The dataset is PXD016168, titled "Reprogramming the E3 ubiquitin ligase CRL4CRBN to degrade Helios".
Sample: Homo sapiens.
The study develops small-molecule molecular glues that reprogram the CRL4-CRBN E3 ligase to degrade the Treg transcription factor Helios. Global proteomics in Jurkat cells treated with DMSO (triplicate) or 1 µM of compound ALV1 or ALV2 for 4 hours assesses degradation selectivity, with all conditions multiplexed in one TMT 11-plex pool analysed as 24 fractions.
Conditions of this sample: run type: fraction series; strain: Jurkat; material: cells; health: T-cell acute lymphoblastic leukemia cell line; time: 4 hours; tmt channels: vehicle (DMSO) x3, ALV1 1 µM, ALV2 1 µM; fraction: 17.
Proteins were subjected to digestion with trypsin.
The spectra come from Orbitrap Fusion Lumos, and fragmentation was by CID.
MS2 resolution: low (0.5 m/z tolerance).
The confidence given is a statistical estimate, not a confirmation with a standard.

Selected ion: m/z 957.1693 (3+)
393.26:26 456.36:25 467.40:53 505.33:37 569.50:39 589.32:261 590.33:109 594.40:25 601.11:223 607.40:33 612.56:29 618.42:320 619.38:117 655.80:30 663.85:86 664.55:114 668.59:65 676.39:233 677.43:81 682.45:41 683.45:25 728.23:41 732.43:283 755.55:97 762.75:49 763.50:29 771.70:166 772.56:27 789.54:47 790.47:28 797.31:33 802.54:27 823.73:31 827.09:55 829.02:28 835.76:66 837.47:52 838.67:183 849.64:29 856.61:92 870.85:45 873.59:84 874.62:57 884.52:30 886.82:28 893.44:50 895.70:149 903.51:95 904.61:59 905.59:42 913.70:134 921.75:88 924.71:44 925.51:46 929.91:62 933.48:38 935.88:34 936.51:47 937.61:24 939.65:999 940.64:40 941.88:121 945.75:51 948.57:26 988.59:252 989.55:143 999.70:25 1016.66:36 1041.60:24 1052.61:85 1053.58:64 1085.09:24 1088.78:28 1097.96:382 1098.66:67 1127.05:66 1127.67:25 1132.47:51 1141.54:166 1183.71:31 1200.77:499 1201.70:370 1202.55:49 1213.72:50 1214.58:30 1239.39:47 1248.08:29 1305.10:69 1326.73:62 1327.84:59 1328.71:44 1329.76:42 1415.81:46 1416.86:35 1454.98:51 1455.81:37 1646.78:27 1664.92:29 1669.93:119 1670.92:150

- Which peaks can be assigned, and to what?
  y3 +MSR = 393.26 | y5 +PV = 589.32 | y6 +S = 676.39 | y7 +L = 789.54 | y8 +N = 903.51 | y9 +L = 1016.66 | y11 +PS = 1200.77 | y11++ = 601.11 | y13 +SQ = 1415.81 | y15++ +LQ = 829.02 | y17++ +PQ = 941.88 | b3 +[TMT6plex]-SST = 505.33 | b4 +L = 618.42 | b6 +PS = 802.54 | b7 +A = 873.59 | b8 +D = 988.59 | b10 +PQ = 1213.72 | b11 +L = 1326.73 | b13++ +QS = 771.70 | b14 +Q = 1669.93 | b19++ = 1097.96 | b20++ +S = 1141.54 | y5 isotope = 590.33 | b4 isotope = 619.38 | y6 isotope = 677.43 | y7 isotope = 790.47 | b7 isotope = 874.62 | y8 isotope = 904.61 | b8 isotope = 989.55 | y11 isotope = 1201.70 | b10 isotope = 1214.58 | b11 isotope = 1327.84 | y13 isotope = 1416.86 | b14 isotope = 1670.92

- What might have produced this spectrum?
  [TMT6plex]-SSTLPSADPQLQSQPSLNLSPVMSR (0.99)

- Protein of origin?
  Transcription factor E2F7 (E2F7, Q96AV8), residues 806 to 830.

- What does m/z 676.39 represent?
  m/z 676.39 represents y6, namely the last 6 residues (SPVMSR), charge 1+.